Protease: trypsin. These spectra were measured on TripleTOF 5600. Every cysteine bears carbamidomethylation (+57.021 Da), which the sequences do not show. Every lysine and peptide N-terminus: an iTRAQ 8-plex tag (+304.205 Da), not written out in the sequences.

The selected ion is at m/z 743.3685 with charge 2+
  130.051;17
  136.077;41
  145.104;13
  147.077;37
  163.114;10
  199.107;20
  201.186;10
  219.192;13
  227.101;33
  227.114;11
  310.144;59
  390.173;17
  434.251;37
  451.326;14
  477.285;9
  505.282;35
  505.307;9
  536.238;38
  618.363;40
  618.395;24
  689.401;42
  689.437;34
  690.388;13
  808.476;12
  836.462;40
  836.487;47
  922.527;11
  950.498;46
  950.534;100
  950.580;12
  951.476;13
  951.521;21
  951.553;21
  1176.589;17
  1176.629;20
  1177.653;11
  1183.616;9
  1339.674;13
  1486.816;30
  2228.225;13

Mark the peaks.
147.077 y1 +Q, 310.144 y2 +Y, 536.238 y4 +PE, 434.251 b1 +E, 689.401 b4 +ALA, 836.487 b5 +F, 950.534 b6 +N, 1176.629 b8 +PE, 1339.674 b9 +Y, 130.051 y1-NH3, 136.077 immonium Y

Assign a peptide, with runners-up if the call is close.
EALAFNPEYQ - 99%

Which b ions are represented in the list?
b1, b4, b5, b6, b8 and b9.